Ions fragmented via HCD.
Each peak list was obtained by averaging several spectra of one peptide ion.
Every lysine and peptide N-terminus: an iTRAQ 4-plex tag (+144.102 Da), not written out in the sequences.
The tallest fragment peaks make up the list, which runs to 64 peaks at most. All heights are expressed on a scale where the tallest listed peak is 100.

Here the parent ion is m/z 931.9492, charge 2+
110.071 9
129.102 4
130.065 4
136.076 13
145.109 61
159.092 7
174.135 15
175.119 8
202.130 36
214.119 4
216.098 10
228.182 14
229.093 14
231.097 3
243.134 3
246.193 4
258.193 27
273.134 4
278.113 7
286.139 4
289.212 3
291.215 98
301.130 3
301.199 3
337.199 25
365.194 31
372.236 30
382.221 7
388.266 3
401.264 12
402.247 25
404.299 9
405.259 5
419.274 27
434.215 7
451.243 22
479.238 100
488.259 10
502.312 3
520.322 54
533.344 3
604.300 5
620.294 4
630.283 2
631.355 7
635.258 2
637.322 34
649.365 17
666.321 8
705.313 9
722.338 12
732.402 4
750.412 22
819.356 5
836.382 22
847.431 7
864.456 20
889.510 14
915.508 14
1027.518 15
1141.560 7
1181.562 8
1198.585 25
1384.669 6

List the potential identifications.
  GYNWGNYNTETQK	secure, 99%

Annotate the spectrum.
136.076 is imm. Y; 145.109 is cleaved tag; 159.092 is imm. W; 174.135 is a1; 202.130 is b1; 216.098 is int. NT; 231.097 is int. TE; 273.134 is int. NW-CO; 278.113 is int. YN; 291.215 is y1; 301.130 is int. NW; 337.199 is a2; 365.194 is b2; 401.264 is y2-H2O; 402.247 is y2-NH3; 419.274 is y2; 451.243 is a3; 479.238 is b3; 502.312 is y3-H2O; 520.322 is y3; 631.355 is y4-H2O; 649.365 is y4; 705.313 is b5-NH3; 722.338 is b5; 732.402 is y5-H2O; 750.412 is y5; 819.356 is b6-NH3; 836.382 is b6; 847.431 is y6-NH3; 864.456 is y6; 1027.518 is y7; 1141.560 is y8; 1181.562 is y9-NH3; 1198.585 is y9; 1384.669 is y10